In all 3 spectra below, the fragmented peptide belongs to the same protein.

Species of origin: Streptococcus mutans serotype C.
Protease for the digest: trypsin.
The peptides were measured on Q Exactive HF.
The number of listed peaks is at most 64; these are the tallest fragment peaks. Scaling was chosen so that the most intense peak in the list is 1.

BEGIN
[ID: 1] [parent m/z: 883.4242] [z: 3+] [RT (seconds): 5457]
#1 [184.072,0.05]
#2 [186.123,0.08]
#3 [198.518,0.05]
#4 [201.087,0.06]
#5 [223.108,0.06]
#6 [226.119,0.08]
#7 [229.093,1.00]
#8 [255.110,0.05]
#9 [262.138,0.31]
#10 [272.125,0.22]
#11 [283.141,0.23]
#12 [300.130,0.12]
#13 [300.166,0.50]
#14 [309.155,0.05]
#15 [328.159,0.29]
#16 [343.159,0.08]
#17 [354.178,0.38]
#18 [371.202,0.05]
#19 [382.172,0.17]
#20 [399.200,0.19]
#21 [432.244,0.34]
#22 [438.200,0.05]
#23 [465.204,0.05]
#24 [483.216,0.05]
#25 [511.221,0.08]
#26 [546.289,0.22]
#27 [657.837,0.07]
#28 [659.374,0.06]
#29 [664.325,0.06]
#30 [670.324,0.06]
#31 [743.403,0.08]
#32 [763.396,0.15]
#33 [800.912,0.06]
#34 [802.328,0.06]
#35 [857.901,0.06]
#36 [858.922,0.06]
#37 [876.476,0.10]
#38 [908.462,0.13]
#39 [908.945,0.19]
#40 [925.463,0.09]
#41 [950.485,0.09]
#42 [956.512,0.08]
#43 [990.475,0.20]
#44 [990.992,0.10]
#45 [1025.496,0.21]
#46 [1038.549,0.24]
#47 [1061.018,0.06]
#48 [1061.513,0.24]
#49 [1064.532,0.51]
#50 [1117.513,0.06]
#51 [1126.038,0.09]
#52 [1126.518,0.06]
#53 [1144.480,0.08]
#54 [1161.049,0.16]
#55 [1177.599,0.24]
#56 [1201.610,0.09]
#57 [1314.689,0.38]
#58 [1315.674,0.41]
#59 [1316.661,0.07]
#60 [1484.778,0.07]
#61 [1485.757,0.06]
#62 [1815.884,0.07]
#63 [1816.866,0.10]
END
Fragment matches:
mz,ion
262.14,y(2)
432.24,y(4)
546.29,y(5)
659.37,y(6)
950.49,y(9)
1064.53,y(10)
1177.60,y(11)
1314.69,y(12)
657.84,y(12)++
1484.78,y(14)
1815.88,y(17)
908.46,y(17)++
1025.50,y(19)++
1061.02,y(20)++
1161.05,y(22)++
229.09,b(3)
328.16,b(4)
399.20,b(5)
670.32,b(8)
382.17,b(5)-NH3
511.22,b(6)-NH3
300.17,a(4)
371.20,a(5)
201.09,internal AE
272.13,internal AEA
343.16,internal AEAA
Proposed peptides:
1. GGNVAEAAYTDDGLHINSGFLNGLDK (0.99)

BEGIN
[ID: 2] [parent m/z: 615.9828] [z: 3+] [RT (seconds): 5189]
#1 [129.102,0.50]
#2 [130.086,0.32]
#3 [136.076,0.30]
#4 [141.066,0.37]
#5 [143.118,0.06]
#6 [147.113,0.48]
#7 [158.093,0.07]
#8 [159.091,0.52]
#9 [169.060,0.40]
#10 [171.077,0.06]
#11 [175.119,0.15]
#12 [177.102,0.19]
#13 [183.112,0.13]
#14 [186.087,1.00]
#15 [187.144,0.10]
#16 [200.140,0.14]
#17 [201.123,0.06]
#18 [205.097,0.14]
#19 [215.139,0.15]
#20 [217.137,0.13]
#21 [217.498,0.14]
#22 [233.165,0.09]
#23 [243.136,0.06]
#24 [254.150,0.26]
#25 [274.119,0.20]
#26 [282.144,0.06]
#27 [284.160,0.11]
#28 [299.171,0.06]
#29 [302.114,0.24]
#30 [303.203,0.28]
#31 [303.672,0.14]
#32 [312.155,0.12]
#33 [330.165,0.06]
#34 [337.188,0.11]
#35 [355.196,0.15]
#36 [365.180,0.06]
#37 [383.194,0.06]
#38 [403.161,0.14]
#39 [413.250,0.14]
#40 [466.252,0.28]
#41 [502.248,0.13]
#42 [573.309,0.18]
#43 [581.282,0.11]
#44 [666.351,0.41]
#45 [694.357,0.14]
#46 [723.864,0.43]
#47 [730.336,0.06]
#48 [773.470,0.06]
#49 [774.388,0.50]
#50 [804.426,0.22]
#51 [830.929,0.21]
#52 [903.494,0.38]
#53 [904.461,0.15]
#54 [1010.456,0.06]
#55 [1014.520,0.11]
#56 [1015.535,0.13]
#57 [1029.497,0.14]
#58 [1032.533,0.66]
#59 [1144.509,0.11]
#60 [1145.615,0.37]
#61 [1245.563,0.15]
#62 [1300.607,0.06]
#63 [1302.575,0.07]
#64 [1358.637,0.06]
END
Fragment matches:
mz,ion
147.11,y(1)
303.20,y(3)
804.43,y(7)
903.49,y(8)
1032.53,y(9)
1145.62,y(10)
573.31,y(10)++
666.35,y(11)++
723.86,y(12)++
774.39,y(13)++
830.93,y(14)++
186.09,b(2)
299.17,b(3)
129.10,y(1)-H2O
130.09,y(1)-NH3
1014.52,y(9)-H2O
169.06,b(2)-NH3
282.14,b(3)-NH3
383.19,b(4)-NH3
158.09,a(2)
183.11,internal VT-H2O
187.14,internal LT-CO
201.12,internal VT
215.14,internal LT
243.14,internal LE
274.12,internal DW-CO
302.11,internal DW
312.16,internal LTD-H2O
330.17,internal LTD
403.16,internal TDW
159.09,W immonium
Proposed peptides:
1. ANLTDWLEVTREDGVK (0.99)

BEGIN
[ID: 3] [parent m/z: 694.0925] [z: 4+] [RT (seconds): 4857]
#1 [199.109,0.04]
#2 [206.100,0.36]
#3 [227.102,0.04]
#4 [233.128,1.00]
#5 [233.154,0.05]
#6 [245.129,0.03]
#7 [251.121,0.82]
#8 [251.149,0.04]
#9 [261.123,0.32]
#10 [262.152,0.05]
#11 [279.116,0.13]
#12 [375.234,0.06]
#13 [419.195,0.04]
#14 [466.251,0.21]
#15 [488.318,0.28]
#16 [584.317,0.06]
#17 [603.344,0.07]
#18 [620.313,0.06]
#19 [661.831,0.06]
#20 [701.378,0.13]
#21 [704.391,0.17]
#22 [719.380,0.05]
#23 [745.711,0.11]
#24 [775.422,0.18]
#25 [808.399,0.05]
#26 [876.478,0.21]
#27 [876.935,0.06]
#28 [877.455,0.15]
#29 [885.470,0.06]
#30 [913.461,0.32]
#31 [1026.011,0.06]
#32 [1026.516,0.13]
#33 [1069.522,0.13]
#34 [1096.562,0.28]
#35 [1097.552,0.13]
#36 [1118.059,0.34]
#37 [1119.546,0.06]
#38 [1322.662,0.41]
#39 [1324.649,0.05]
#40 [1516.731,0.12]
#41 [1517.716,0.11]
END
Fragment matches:
mz,ion
262.15,y(2)
375.23,y(3)
488.32,y(4)
603.34,y(5)
704.39,y(6)
775.42,y(7)
876.48,y(8)
1096.56,y(10)
1322.66,y(12)
661.83,y(12)++
1516.73,y(14)
808.40,y(15)++
876.94,y(16)++
1026.01,y(20)++
1069.52,y(21)++
1118.06,y(22)++
745.71,y(22)+++
279.12,b(2)
251.12,a(2)
199.11,internal PE-CO
227.10,internal PE
233.13,internal PY-CO
245.13,internal FP
251.15,internal LH
261.12,internal PY
1026.52,y(20)++ 13C
Proposed peptides:
1. MFPYPSGAGLHVGHPEGYTATDILSR (0.99)

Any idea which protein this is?
Leucine--tRNA ligase (leuS, Q8DS85).

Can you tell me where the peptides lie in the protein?
MFPYPSGAGLHVGHPEGYTATDILSR (39-64), GGNVAEAAYTDDGLHINSGFLNGLDK (364-389), ANLTDWLEVTREDGVK (468-483).

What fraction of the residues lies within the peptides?
The peptides include 68 of the 833 residues of the protein (8%).